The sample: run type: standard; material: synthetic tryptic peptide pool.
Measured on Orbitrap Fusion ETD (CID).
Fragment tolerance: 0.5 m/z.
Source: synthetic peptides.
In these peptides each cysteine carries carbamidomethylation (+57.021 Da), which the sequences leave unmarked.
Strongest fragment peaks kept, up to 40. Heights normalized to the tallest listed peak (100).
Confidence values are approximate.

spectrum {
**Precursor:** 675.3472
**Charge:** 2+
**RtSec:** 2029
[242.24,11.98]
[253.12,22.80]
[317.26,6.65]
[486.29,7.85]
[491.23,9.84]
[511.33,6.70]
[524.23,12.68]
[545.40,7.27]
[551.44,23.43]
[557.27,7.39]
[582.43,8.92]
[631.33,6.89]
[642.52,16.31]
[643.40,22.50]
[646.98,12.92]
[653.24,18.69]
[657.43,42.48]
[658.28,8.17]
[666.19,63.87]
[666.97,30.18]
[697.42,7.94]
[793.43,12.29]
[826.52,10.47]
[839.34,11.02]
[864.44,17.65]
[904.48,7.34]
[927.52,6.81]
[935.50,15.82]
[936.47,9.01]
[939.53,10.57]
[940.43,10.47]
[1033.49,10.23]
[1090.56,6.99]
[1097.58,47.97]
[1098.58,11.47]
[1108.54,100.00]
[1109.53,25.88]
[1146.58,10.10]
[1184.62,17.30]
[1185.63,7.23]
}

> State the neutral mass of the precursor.
The value is 1348.680 Da, the product of (m/z − 1.00728) and 2.

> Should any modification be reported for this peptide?
Yes. Mods: oxidation on M12.

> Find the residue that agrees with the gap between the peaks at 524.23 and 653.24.
They sit 129.01 apart, and that matches glutamate (E) (residue mass 129.04).

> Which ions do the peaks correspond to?
242.24 b2 | 253.12 y2 | 511.33 b5 | 524.23 y5 | 653.24 y6 | 666.19 precursor-H2O 2+ | 697.42 b6 | 826.52 b7 | 839.34 y7 | 927.52 b8 | 940.43 y8 | 1090.56 y10-H2O | 1097.58 b10 | 1098.58 b10 iso1 | 1108.54 y10 | 1109.53 y10 iso1 | 1184.62 b11 | 1185.63 b11 iso1

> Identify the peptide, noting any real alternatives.
IKPATWETGISM[Oxidation]
Conf.: very high

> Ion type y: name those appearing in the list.
y2, y5, y6, y7, y8 and y10.

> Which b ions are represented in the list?
b2, b5, b6, b7, b8, b10 and b11.

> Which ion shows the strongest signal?
Ion y10 is the peak at m/z 1108.54: the last 10 residues (PATWETGISM), charge 1+.